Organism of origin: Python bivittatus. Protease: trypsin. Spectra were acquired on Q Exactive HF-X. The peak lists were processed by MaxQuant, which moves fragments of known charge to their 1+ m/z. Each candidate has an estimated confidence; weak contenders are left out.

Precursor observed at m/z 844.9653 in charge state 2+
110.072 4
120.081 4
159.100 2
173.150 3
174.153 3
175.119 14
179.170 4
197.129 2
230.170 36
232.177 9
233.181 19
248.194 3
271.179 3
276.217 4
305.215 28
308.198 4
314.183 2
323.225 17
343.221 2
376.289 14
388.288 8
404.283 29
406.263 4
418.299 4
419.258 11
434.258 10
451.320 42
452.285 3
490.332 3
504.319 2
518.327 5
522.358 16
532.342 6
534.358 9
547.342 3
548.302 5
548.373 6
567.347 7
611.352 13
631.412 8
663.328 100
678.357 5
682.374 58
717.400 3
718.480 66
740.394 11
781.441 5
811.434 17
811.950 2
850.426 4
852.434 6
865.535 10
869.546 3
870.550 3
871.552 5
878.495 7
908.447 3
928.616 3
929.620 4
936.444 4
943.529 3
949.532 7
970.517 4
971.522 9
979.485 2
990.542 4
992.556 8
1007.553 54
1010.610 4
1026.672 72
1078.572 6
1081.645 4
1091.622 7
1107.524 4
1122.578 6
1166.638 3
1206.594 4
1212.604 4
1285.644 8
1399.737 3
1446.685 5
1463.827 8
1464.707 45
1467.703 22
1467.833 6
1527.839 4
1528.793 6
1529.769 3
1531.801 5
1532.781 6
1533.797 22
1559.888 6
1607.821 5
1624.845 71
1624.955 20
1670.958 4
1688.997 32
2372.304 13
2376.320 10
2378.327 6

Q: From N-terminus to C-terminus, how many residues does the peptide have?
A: The peptide has 9 residues.

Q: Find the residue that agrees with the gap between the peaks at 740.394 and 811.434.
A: Taking the difference yields 71.040, in agreement with alanine (A), residue mass 71.037.

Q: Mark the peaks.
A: 451.320 (y(1) +K[+304.2071]), 611.352 (y(2) +C[+57.0215]), 740.394 (y(3) +E), 811.434 (y(4) +A), 1007.553 (y(6) +PV), 1122.578 (y(7) +D), 1285.644 (y(8) +Y), 404.283 (b(1) +[+304.2071]-V), 567.347 (b(2) +Y), 682.374 (b(3) +D), 878.495 (b(5) +PV), 949.532 (b(6) +A), 1078.572 (b(7) +E), 376.289 (a(1)), 305.215 (intact tag)

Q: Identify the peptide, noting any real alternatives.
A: [+304.2071]-VYDPVAEC[+57.0215]K[+304.2071] (prob. 99%)

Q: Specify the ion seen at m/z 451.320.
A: Peak m/z 451.320 -> y(1): the last residue (K), charge 1+.

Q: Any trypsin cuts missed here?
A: Zero.

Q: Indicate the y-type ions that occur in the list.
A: y1, y2, y3, y4, y6, y7 and y8.